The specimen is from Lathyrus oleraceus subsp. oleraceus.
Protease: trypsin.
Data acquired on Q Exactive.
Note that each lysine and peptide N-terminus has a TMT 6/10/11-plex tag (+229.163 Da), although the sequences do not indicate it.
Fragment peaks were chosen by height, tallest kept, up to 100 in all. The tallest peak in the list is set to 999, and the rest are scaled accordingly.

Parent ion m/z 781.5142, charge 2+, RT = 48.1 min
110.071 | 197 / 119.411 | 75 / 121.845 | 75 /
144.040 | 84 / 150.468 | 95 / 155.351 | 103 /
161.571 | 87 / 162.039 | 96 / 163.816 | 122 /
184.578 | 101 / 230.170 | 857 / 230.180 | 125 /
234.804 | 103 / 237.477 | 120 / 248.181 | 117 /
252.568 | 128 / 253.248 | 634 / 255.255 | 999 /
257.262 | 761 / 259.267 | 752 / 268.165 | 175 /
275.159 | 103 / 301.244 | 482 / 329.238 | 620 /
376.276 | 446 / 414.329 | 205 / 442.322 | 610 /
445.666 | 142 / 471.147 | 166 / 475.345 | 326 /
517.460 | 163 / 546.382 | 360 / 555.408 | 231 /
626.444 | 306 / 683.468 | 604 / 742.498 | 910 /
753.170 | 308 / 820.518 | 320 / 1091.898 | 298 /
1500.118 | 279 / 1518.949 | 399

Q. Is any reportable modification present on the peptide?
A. None.

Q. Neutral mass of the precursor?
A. First m/z − 1.00728, then × 2: 1561.014 Da.

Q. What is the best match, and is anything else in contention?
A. {"VILAGHPVAVK": 0.99}

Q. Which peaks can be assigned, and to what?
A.
376.276,y1
475.345,y2
546.382,y3
742.498,y5
329.238,b1
442.322,b2
555.408,b3
626.444,b4
683.468,b5
820.518,b6
301.244,a1
414.329,a2
268.165,int(PVA)
110.071,immonium H
230.170,tag ion

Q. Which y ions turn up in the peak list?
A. y1, y2, y3 and y5.

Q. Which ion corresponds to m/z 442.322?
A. That peak, m/z 442.322, is b2: the first 2 residues (VI), charge 1+.

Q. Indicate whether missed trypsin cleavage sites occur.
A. None were missed.

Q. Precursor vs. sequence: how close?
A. The theoretical value, m/z 781.5133, yields a relative error of +1.1 ppm.